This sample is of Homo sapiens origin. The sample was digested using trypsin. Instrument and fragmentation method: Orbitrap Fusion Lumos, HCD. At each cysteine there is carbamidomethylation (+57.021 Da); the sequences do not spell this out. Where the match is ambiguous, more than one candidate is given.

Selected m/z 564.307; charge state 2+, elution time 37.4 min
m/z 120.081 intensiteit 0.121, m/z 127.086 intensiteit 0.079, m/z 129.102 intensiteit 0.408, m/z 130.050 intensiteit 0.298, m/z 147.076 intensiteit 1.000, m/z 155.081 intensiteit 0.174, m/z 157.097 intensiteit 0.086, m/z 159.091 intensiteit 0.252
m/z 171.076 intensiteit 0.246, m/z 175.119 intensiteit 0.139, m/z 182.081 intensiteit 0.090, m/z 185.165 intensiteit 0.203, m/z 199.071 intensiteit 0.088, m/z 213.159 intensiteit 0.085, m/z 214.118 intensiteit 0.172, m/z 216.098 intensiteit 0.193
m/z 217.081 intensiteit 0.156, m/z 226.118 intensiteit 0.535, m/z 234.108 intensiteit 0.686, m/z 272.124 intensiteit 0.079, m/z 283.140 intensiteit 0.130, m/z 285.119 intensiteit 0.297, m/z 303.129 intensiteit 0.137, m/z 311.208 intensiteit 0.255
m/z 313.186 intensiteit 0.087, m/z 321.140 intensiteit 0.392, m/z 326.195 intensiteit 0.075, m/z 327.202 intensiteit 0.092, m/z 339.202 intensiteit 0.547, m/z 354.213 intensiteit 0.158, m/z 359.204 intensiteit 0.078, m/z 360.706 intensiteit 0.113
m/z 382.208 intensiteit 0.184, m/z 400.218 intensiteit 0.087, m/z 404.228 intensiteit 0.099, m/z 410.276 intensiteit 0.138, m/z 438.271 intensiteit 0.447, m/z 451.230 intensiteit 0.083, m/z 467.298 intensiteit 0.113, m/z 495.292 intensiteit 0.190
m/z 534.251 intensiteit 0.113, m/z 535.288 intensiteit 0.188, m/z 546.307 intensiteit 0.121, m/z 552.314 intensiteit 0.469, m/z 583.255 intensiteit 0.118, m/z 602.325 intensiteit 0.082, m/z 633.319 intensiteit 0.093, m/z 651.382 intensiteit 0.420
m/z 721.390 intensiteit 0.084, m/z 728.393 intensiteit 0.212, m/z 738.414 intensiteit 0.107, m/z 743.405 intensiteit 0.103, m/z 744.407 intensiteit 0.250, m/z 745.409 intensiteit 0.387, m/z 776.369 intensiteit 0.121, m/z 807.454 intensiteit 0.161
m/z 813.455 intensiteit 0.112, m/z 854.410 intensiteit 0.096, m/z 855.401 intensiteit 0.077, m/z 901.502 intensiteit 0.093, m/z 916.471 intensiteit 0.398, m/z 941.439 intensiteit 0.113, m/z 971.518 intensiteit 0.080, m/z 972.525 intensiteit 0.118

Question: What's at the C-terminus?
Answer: Glutamine (Q).

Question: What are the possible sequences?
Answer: GVPGAIVNVSSQ
Probability: 0.99

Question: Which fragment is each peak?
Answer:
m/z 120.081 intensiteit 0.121 n/a, m/z 127.086 intensiteit 0.079 n/a, m/z 129.102 intensiteit 0.408 a2, m/z 130.050 intensiteit 0.298 y1-NH3, m/z 147.076 intensiteit 1.000 y1, m/z 155.081 intensiteit 0.174 n/a, m/z 157.097 intensiteit 0.086 b2, m/z 159.091 intensiteit 0.252 n/a
m/z 171.076 intensiteit 0.246 n/a, m/z 175.119 intensiteit 0.139 n/a, m/z 182.081 intensiteit 0.090 n/a, m/z 185.165 intensiteit 0.203 n/a, m/z 199.071 intensiteit 0.088 n/a, m/z 213.159 intensiteit 0.085 n/a, m/z 214.118 intensiteit 0.172 n/a, m/z 216.098 intensiteit 0.193 y2-H2O
m/z 217.081 intensiteit 0.156 y2-NH3, m/z 226.118 intensiteit 0.535 int. PGA, m/z 234.108 intensiteit 0.686 y2, m/z 272.124 intensiteit 0.079 n/a, m/z 283.140 intensiteit 0.130 n/a, m/z 285.119 intensiteit 0.297 n/a, m/z 303.129 intensiteit 0.137 y3-H2O, m/z 311.208 intensiteit 0.255 n/a
m/z 313.186 intensiteit 0.087 int. VNV, m/z 321.140 intensiteit 0.392 y3, m/z 326.195 intensiteit 0.075 n/a, m/z 327.202 intensiteit 0.092 int. IVN, m/z 339.202 intensiteit 0.547 int. PGAI, m/z 354.213 intensiteit 0.158 a5, m/z 359.204 intensiteit 0.078 n/a, m/z 360.706 intensiteit 0.113 n/a
m/z 382.208 intensiteit 0.184 b5, m/z 400.218 intensiteit 0.087 int. VNVS, m/z 404.228 intensiteit 0.099 n/a, m/z 410.276 intensiteit 0.138 n/a, m/z 438.271 intensiteit 0.447 int. PGAIV, m/z 451.230 intensiteit 0.083 n/a, m/z 467.298 intensiteit 0.113 a6, m/z 495.292 intensiteit 0.190 b6
m/z 534.251 intensiteit 0.113 y5, m/z 535.288 intensiteit 0.188 n/a, m/z 546.307 intensiteit 0.121 n/a, m/z 552.314 intensiteit 0.469 int. PGAIVN, m/z 583.255 intensiteit 0.118 n/a, m/z 602.325 intensiteit 0.082 n/a, m/z 633.319 intensiteit 0.093 y6, m/z 651.382 intensiteit 0.420 n/a
m/z 721.390 intensiteit 0.084 n/a, m/z 728.393 intensiteit 0.212 y7-H2O, m/z 738.414 intensiteit 0.107 n/a, m/z 743.405 intensiteit 0.103 n/a, m/z 744.407 intensiteit 0.250 n/a, m/z 745.409 intensiteit 0.387 n/a, m/z 776.369 intensiteit 0.121 n/a, m/z 807.454 intensiteit 0.161 n/a
m/z 813.455 intensiteit 0.112 n/a, m/z 854.410 intensiteit 0.096 n/a, m/z 855.401 intensiteit 0.077 n/a, m/z 901.502 intensiteit 0.093 n/a, m/z 916.471 intensiteit 0.398 n/a, m/z 941.439 intensiteit 0.113 n/a, m/z 971.518 intensiteit 0.080 y10, m/z 972.525 intensiteit 0.118 n/a

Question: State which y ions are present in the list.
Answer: y1, y2, y3, y5, y6 and y10.